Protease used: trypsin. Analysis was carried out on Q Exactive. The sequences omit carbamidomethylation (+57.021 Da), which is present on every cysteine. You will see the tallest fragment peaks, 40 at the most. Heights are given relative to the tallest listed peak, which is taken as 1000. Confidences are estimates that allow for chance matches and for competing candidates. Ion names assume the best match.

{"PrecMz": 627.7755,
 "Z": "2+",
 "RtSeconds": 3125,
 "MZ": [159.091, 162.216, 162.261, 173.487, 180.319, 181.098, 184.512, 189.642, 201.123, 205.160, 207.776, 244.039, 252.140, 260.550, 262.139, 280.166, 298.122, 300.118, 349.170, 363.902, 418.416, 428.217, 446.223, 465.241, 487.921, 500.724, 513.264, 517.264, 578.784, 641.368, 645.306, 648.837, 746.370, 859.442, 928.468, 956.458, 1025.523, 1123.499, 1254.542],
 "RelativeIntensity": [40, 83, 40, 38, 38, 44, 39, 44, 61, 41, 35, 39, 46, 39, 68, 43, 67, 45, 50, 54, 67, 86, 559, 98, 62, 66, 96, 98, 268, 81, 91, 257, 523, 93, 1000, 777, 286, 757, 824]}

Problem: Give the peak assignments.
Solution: 262.139 (y2 +DK); 349.170 (y3 +S); 446.223 (y4 +P); 517.264 (y5 +A); 746.370 (y7 +TQ); 859.442 (y8 +I); 1123.499 (y10 +PS[+79.9663]); 428.217 (y4-H2O); 928.468 (y9-H3PO4); 1025.523 (y10-H3PO4); 513.264 (y10-H3PO4 2+); 298.122 (b3-H3PO4); 578.784 (precursor-H3PO4 2+); 1254.542 (precursor); 300.118 (internal PSD)

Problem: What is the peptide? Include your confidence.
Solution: MPS[+79.9663]ITQAPSDK
Chance of being right: 0.99

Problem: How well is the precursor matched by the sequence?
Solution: Expected m/z 627.7754; deviation +0.1 ppm.

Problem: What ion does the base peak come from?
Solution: At m/z 928.468 the ion is y9-H3PO4, which denotes the last 9 residues (SITQAPSDK), charge 1+ after loss of phosphoric acid.

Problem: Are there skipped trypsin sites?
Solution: None were missed.